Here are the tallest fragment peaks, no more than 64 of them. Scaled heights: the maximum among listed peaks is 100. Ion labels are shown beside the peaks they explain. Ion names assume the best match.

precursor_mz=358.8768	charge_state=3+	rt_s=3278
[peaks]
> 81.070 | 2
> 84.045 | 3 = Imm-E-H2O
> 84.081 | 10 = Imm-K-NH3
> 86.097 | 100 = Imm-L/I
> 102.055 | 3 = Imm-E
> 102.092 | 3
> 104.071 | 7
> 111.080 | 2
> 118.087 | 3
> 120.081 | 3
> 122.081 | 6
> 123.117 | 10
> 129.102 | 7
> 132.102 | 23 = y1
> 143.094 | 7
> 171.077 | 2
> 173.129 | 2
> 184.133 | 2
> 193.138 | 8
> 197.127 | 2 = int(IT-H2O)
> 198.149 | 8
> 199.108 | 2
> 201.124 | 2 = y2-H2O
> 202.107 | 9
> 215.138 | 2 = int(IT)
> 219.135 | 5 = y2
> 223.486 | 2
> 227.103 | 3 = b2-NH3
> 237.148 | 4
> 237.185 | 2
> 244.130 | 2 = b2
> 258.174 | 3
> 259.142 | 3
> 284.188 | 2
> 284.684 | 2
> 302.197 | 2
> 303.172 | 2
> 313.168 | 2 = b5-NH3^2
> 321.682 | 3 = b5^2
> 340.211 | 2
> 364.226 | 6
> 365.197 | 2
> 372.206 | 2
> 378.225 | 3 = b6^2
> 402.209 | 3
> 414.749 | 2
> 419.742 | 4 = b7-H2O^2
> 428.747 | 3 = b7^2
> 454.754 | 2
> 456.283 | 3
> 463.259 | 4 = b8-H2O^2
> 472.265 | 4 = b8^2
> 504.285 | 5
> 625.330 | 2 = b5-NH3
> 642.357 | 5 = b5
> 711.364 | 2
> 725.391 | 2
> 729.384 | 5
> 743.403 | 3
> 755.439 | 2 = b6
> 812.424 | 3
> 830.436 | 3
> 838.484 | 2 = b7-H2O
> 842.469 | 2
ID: KDRIEITSL
P(correct): 0.99
Other candidates: none close
Modified residues: none | Calculated monoisotopic mass: 1073.6081 Da | Mass error: +0.5 ppm | Matched intensity: 56% | Cleavages seen: 5 of 8 | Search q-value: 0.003 | From protein: Nucleoporin Nup43 (NUP43, Q8NFH3) | Protein's organism: Homo sapiens | Neutral mass: 1073.609 Da | Residues whose order the peaks leave open: K1-D2, R3-E5

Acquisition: The specimen is from Homo sapiens. Sample conditions: strain: HMy2.C1R transfected with HLA-B*40:02; material: B lymphoblastoid cells; extract: HLA class I-bound peptides (W6/32 immunoaffinity, acid elution). No protease step here; the peptides were measured undigested. Instrument: Q Exactive (fragmentation by HCD).